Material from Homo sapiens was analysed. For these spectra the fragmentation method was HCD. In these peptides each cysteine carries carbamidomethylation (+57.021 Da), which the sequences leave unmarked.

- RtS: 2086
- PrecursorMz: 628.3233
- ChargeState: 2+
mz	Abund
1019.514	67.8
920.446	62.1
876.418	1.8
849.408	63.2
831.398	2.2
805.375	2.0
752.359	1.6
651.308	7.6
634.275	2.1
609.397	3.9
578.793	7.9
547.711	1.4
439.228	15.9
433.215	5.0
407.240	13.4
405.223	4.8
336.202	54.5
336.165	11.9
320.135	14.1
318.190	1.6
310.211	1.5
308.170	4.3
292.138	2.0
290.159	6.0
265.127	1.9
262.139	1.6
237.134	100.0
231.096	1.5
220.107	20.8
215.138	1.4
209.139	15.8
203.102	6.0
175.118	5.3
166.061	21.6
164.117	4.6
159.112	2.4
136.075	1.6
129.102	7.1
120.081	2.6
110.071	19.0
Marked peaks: 175.118: y1, 439.228: y3, 651.308: y5, 752.359: y6, 849.408: y7, 920.446: y8, 1019.514: y9, 578.793: y10++, 237.134: b2, 336.202: b3, 407.240: b4, 831.398: y7-H2O, 318.190: b3-H2O, 209.139: a2, 308.170: internal HVA, 405.223: internal HVAP, 110.071: Imm-H, 136.075: Imm-Y
Best candidate: VHVAPTPDTYR - 0.99
Modified residues: none
Calculated monoisotopic mass: 1254.6357 Da
Mass error: -2.9 ppm
Matched intensity: 78%
Protein match: Ethanolamine-phosphate phospho-lyase (ETNPPL, Q8TBG4)
Observed mass: 1254.632 Da
Order not shown by the fragments: P7-D8, T9-Y10